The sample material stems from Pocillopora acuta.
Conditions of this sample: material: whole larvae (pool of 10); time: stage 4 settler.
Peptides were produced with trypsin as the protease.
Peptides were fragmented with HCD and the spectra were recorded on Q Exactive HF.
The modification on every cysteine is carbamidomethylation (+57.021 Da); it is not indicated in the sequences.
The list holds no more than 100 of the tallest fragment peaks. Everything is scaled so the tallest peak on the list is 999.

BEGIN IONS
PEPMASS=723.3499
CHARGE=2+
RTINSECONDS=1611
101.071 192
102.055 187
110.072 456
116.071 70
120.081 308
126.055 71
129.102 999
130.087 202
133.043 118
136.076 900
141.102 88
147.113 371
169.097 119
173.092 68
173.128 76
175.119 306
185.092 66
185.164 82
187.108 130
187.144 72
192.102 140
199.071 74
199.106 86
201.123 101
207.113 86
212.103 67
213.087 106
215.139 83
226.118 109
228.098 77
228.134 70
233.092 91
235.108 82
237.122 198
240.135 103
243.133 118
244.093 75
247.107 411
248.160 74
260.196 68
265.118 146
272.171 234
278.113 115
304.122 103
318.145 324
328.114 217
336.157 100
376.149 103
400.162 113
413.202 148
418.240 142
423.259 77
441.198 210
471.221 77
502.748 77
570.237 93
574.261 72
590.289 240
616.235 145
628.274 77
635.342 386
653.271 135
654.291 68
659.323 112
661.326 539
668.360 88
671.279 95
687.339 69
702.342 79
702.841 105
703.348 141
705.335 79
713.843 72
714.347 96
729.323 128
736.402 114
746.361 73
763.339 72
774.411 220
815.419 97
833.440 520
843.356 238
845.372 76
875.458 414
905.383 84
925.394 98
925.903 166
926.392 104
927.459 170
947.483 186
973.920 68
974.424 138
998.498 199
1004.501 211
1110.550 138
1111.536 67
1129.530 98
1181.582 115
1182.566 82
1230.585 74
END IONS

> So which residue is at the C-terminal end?
K (lysine).

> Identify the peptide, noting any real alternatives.
YTAYNPTPDYIK (secure, 99%)

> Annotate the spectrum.
147.113,y1
260.196,y2
423.259,y3
635.342,y5
833.440,y7
947.483,y8
1110.550,y9
1181.582,y10
265.118,b2
336.157,b3
129.102,y1-18
130.087,y1-17
815.419,y7-18
247.107,b2-18
318.145,b3-18
237.122,a2
714.347,precursor-18(2+)
376.149,int(PDY)
687.339,int(PTPDYI)
136.076,Imm-Y

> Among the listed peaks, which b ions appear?
b2 and b3.

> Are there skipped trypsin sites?
Missed sites: 0.